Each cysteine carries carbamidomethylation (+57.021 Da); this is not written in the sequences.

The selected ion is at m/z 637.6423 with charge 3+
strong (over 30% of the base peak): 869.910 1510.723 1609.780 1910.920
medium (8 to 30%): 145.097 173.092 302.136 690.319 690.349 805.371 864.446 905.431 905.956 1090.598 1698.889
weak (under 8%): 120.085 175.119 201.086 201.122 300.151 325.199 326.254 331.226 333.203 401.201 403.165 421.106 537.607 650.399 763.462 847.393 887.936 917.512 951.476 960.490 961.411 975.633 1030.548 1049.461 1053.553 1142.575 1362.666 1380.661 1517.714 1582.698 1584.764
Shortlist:
- TAEVMCEILAFEADRR: firm, 99%
Mods: only the fixed ones | Molecular formula: C80H131N23O27S2 | Precursor error: +1.3 ppm | Cleavages seen: 9 of 15 | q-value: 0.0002 | Protein match: V-type proton ATPase subunit (D915_006459, A0A4E0R737) | Residues: 207-222 | Organism: Fasciola hepatica
Ions assigned: a(2) (145.097), b(2) (173.092), y(1) (175.119), internal-AE (201.086), b(3) (302.136), y(2) (331.226), b(4) (401.201), internal-CEI (403.165), y(11)²⁺ (690.349), y(7)-NH3 (847.393), y(7) (864.446), y(14)²⁺ (869.910), y(15)²⁺ (905.431), y(8)-NH3 (960.490), y(9) (1090.598), y(11)-NH3 (1362.666), y(12) (1510.723), y(13) (1609.780), precursor (1910.920)

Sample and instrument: The sample material stems from Fasciola hepatica. Conditions of this sample: material: extracellular vesicles from excretory-secretory products; time: adult stage, 5 h culture; extract: gravity flow dialysis isolation. The digest was prepared with trypsin.